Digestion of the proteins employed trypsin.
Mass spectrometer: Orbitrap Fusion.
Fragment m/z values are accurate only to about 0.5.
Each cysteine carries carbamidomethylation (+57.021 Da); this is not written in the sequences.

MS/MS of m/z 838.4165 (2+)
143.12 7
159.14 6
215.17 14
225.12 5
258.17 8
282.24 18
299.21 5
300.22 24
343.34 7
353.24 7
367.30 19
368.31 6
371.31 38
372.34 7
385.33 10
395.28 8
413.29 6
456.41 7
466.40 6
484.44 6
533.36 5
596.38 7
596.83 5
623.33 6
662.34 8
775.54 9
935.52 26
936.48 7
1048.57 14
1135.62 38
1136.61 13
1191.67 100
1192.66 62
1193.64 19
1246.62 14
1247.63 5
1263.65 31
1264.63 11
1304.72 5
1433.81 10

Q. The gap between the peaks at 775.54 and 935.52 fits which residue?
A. The residue mass of cysteine (C) with carbamidomethylation is 160.03, which matches the gap of 159.98.

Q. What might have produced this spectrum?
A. EIGIQSICLEEDAAK 99%

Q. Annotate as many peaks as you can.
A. 533.36 -> y5; 662.34 -> y6; 775.54 -> y7; 935.52 -> y8; 1048.57 -> y9; 1135.62 -> y10; 1263.65 -> y11; 1433.81 -> y13; 300.22 -> b3; 413.29 -> b4; 1246.62 -> y11-NH3; 623.33 -> y11-H2O^2; 225.12 -> b2-H2O; 282.24 -> b3-H2O; 395.28 -> b4-H2O; 215.17 -> a2; 385.33 -> a4; 936.48 -> y8 13C; 1136.61 -> y10 13C; 1247.63 -> y11-NH3 13C; 1264.63 -> y11 13C

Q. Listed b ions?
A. b3 and b4.

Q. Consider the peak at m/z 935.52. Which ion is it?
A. m/z 935.52 corresponds to y8, i.e. the last 8 residues (CLEEDAAK), charge 1+.